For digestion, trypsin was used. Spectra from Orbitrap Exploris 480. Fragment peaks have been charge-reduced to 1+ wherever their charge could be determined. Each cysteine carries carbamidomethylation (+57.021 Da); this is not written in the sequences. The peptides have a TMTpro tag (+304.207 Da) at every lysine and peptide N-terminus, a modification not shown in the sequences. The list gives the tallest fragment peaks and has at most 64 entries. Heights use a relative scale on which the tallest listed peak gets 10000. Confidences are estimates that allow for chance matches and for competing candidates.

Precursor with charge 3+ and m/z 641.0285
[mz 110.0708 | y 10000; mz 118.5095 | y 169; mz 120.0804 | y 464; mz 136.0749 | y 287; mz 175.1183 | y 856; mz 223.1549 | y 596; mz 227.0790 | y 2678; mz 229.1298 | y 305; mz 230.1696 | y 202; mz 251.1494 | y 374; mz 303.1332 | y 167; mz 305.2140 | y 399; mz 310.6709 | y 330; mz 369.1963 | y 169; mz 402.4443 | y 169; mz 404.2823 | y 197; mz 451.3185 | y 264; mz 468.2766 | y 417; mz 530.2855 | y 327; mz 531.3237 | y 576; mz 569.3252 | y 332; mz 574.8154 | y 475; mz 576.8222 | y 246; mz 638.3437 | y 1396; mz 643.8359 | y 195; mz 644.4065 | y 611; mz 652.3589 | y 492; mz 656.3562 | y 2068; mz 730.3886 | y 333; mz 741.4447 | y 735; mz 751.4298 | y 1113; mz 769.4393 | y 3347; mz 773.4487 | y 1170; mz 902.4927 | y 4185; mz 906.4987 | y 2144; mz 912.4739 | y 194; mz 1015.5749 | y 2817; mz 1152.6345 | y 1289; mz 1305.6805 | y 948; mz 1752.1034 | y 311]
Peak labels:
ion	m/z
y(1)	175.1183
y(5)	531.3237
y(6)	644.4065
y(7)	773.4487
y(8)	902.4927
y(9)	1015.5749
y(10)	1152.6345
y(10)++	576.8222
b(1)	468.2766
b(2)	569.3252
b(3)	656.3562
b(4)	769.4393
b(5)	906.4987
b(7)++	574.8154
y(2)-NH3	229.1298
b(3)-H2O	638.3437
b(4)-H2O	751.4298
b(10)-H2O++	730.3886
a(4)	741.4447
internal-IH-CO	223.1549
internal-IH	251.1494
imm H	110.0708
imm Y	136.0749
intact tag	305.2140
Top candidate: YTSIHIEELSVVAR [near certain]
Modifications: only the fixed ones
Molecular formula: C80[13C]7H142N20[15N]2O26
Calculated monoisotopic mass: 1920.0641 Da
Intensity explained: 83%
Residues the ladder does not order: S10-A13